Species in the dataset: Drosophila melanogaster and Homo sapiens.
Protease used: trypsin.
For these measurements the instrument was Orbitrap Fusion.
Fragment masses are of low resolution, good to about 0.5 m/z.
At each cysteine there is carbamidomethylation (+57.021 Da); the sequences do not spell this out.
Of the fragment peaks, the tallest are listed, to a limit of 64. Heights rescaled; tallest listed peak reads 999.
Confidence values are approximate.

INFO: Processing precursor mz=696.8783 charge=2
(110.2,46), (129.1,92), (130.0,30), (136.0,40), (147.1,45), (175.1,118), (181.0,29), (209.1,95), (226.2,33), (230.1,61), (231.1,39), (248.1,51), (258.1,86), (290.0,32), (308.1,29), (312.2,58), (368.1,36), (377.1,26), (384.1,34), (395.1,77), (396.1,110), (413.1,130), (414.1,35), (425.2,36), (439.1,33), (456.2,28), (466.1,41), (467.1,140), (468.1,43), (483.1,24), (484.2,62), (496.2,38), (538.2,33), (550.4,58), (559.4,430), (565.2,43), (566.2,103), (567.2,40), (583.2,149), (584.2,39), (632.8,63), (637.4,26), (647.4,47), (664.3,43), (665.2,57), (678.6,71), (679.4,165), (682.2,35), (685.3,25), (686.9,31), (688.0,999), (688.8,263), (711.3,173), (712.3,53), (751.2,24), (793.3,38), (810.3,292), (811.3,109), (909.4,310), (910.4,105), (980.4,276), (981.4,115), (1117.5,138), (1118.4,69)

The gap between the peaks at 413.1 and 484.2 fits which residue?
It works out to 71.1, which fits alanine (A) (residue mass 71.0).

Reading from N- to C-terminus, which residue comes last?
R = arginine.

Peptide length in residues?
Length: 12 residues.

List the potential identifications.
QFHAVVQSAIHR
How sure: near certain

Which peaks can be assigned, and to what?
y1 at 175.1; a2 at 248.1; b2-H2O at 258.1; y2 at 312.2; b3-H2O at 395.1; b3-NH3 at 396.1; b3 at 413.1; b3 iso1 at 414.1; y3 at 425.2; a4 at 456.2; b4-H2O at 466.1; b4-NH3 at 467.1; b4-NH3 iso1 at 468.1; b4 at 484.2; y4 at 496.2; y10²⁺ at 559.4; b5-NH3 or y5-NH3 at 566.2; y5 or b5 at 583.2; y11²⁺ at 632.8; b6-H2O at 664.3; b6-NH3 at 665.2; b6 at 682.2; p-H2O²⁺ at 688.0; y6 at 711.3; y6 iso1 at 712.3; y7 or b7 at 810.3; y8 at 909.4; y8 iso1 at 910.4; y9 at 980.4; y9 iso1 at 981.4; y10 at 1117.5; y10 iso1 at 1118.4

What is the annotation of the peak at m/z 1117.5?
It is y10 at m/z 1117.5: the last 10 residues (HAVVQSAIHR), charge 1+.